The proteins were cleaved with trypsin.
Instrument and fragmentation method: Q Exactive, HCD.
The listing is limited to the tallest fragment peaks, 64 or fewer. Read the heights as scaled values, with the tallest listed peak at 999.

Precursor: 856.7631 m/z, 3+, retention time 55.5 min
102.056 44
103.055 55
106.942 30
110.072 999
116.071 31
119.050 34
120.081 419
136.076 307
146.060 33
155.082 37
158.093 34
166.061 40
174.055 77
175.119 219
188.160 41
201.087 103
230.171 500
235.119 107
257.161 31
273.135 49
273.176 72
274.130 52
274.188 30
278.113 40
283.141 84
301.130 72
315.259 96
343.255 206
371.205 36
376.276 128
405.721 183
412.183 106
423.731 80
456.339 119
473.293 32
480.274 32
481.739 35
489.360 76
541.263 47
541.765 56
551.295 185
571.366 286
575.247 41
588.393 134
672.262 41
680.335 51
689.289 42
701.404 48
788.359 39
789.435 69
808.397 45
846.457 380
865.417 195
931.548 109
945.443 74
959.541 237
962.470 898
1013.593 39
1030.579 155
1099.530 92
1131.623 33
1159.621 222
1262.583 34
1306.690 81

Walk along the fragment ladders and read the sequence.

The neutral mass calculated from the precursor m/z 856.7631 and charge 3+ is 2567.267 Da.

We read the y series from the C-terminus, starting from water plus a proton (19.018):
y1 175.119: +156.101 = R
y2 274.188: +99.069 = V
y4 551.295: +277.107 = a gap, perhaps N + Y
y5 680.335: +129.040 = E
y6 808.397: +128.062 = Q
y7 865.417: +57.020 = G
y8 962.470: +97.053 = P
y9 1099.530: +137.060 = H
y10 1262.583: +163.053 = Y
From the end of the y ladder to the whole peptide (MH+): 1305.69 = residues not identified by this step

b series, read from the N-terminus, beginning at a proton (1.007):
b1 343.255: +342.248 = L/I with the terminal +229.16
b2 456.339: +113.084 = L/I
b3 571.366: +115.027 = D
b ion 789.435: +218.069 = a gap, perhaps A + M(+15.99), or M + S
b ion 846.457: +57.022 = G
b ion 959.541: +113.084 = L/I
b ion 1030.579: +71.038 = A
b ion 1159.621: +129.042 = E
b ion 1306.690: +147.069 = F

Putting the steps together: (+229.16)-LLD<gap 218.069>GLAEFYHPGQE<gap 277.107>VR. This is not a full sequence. Each L may be isoleucine.

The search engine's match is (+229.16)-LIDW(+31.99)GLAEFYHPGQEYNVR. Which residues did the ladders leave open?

Gap 218.069 -> W(+31.99) (218.069)
Gap 277.107 -> YN (277.106)
Peptide mass: 2567.265 Da (calculated).

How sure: 0.90
Peak labels:
* 102.056 = immonium E
* 110.072 = immonium H
* 120.081 = immonium F
* 136.076 = immonium Y
* 155.082 = internal-PG
* 158.093 = y1-NH3
* 175.119 = y1
* 201.087 = internal-AE
* 230.171 = tag ion
* 235.119 = internal-HP
* 257.161 = y2-NH3
* 273.135 = internal-YH-CO
* 274.188 = y2
* 278.113 = internal-YN
* 283.141 = internal-PGQ
* 301.130 = internal-YH
* 315.259 = a1
* 343.255 = b1
* 371.205 = y3-NH3
* 412.183 = internal-PGQE
* 456.339 = b2
* 481.739 = y8^2
* 541.263 = y9-H2O^2
* 541.765 = y9-H2O^2 iso1
* 551.295 = y4
* 571.366 = b3
* 575.247 = internal-PGQEY
* 680.335 = y5
* 689.289 = internal-PGQEYN
* 789.435 = b4
* 808.397 = y6
* 846.457 = b5
* 865.417 = y7
* 931.548 = a6
* 945.443 = y8-NH3
* 959.541 = b6
* 962.470 = y8
* 1030.579 = b7
* 1099.530 = y9
* 1131.623 = a8
* 1159.621 = b8
* 1262.583 = y10
* 1306.690 = b9